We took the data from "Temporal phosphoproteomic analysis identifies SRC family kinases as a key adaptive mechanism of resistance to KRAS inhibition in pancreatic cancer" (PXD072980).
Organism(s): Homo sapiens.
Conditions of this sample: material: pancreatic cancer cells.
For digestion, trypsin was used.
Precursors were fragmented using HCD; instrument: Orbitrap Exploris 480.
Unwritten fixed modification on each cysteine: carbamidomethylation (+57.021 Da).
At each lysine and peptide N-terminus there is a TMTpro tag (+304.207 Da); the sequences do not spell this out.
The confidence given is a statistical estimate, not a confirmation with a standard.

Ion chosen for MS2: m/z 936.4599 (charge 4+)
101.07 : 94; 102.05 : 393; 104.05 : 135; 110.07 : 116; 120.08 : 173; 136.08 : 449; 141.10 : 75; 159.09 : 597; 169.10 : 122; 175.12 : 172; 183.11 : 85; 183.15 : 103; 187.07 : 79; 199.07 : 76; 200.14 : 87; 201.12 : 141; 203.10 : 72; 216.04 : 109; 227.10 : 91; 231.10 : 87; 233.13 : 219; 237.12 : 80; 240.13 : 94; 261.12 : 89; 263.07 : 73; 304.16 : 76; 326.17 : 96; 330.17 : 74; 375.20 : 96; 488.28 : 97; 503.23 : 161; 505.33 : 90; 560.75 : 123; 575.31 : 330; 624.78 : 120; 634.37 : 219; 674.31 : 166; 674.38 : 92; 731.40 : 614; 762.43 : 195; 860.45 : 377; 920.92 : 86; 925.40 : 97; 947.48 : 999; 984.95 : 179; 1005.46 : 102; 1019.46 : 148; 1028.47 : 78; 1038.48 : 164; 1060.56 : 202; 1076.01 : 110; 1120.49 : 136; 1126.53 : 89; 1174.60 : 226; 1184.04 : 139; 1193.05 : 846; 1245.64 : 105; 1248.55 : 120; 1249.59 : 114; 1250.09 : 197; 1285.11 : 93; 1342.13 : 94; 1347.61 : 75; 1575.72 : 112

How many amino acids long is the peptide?
Residue count: 32.

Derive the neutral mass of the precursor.
Subtract 1.00728 from the m/z and multiply the result by 4: 3741.810 Da.

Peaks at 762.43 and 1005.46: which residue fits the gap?
A residue mass of 243.03, that of tyrosine (Y) with phosphorylation, matches the observed gap of 243.03.

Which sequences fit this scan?
  SLEQY[Phospho]DQVLDGAHGASLTDLANLSEGVSLAER [99%]

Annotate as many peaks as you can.
175.12	y1
304.16	y2
375.20	y3
488.28	y4
575.31	y5
674.38	y6
731.40	y7
860.45	y8
947.48	y9
1060.56	y10
1174.60	y11
1245.64	y12
505.33	b2
634.37	b3
762.43	b4
1005.46	b5
1120.49	b6
1248.55	b7
1347.61	b8
1575.72	b10
920.92	b13(2+)
984.95	b15(2+)
1028.47	b16(2+)
1193.05	b19(2+)
1249.59	b20(2+)
1285.11	b21(2+)
1342.13	b22(2+)
1019.46	b16-H2O(2+)
1076.01	b17-H2O(2+)
1126.53	b18-H2O(2+)
1184.04	b19-H2O(2+)
183.11	internal-SL-H2O
187.07	internal-EG
201.12	internal-SL
330.17	internal-LTD
101.07	imm(Q)
102.05	imm(E)
110.07	imm(H)
136.08	imm(Y)
216.04	imm(Y(ph))
1250.09	b20(2+) M+1

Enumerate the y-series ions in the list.
y1, y2, y3, y4, y5, y6, y7, y8, y9, y10, y11 and y12.